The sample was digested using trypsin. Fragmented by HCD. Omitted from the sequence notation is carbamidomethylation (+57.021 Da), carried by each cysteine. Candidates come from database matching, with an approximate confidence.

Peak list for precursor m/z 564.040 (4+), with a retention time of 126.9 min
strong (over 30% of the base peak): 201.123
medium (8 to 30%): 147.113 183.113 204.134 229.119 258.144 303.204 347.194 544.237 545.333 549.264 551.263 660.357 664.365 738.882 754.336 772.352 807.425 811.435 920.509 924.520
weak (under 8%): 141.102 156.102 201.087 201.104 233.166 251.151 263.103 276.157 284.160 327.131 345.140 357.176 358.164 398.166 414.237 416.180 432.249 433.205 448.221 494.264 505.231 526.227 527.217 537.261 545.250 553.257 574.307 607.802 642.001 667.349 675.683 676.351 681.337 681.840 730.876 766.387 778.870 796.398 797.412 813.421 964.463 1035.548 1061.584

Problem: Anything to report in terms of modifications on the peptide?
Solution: No, there is none to report.

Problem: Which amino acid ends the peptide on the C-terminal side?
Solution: K, that is, lysine.

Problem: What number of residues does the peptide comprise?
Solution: The peptide has 20 residues.

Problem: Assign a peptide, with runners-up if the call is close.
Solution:
1. DLTGFKDPNGFHLFVAFAEK	almost certain, 99%

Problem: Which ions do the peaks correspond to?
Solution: [(147.113, "y1+ +K"), (276.157, "y2+ +E"), (347.194, "y3+ +A"), (494.264, "y4+ +F"), (664.365, "y6+ +VA"), (811.435, "y7+ +F"), (924.520, "y8+ +L"), (1061.584, "y9+ +H"), (738.882, "y13++"), (796.398, "y14++ +D"), (642.001, "y17+++ +GFK"), (675.683, "y18+++ +T"), (229.119, "b2+ +DL"), (258.144, "y2-H2O+"), (681.840, "y12-NH3++"), (201.123, "a2+"), (201.087, "internal AE"), (251.151, "internal HL"), (327.131, "internal DPN"), (448.221, "internal GFKD")]

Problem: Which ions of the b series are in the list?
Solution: b2.

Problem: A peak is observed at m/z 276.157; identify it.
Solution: That's y2+ at m/z 276.157, in other words the last 2 residues (EK), charge 1+.

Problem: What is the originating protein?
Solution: Methyl-accepting chemotaxis protein (Bd3092, Q6MIQ9, Bdellovibrio bacteriovorus), residues 119 to 138.

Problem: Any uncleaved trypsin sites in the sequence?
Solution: The number of missed sites is 1: after K6.